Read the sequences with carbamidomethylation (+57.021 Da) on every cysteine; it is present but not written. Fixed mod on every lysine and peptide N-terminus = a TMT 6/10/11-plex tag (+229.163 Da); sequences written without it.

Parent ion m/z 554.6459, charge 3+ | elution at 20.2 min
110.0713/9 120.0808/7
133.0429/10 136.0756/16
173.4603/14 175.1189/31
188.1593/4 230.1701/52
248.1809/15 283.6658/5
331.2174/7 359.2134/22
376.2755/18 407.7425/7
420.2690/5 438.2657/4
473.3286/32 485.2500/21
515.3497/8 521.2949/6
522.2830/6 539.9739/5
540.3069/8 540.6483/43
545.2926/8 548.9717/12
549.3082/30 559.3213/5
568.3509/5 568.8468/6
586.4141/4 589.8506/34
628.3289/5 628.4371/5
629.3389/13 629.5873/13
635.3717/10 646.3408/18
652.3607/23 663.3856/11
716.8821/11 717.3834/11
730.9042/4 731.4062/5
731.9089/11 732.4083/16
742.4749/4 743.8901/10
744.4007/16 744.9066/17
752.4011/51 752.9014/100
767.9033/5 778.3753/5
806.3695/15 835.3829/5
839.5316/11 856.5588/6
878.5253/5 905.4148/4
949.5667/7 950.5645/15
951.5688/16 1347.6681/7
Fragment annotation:
- y(1), 175.1189
- y(5), 856.5588
- y(7)(2+), 559.3213
- y(8)(2+), 652.3607
- b(1), 359.2134
- b(2), 545.2926
- b(3), 646.3408
- b(4), 806.3695
- b(8)(2+), 744.4007
- y(2)-NH3, 515.3497
- y(3)-NH3, 628.4371
- y(4)-NH3, 742.4749
- y(5)-NH3, 839.5316
- y(5)-NH3(2+), 420.2690
- b(3)-H2O, 628.3289
- a(1), 331.2174
- a(4), 778.3753
- precursor-NH3(3+), 548.9717
- immonium C(cam), 133.0429
- intact tag, 230.1701
- b(8)(2+)+i, 744.9066
Assignment: EWTCPNLKR [very high]
PTMs: only the fixed ones | Explained intensity: 31% | Bond coverage: 5 of 8 | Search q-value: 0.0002 | Taxon: Homo sapiens

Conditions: Derived from Homo sapiens. The digestion used trypsin. Data were collected with HCD fragmentation on Orbitrap Fusion.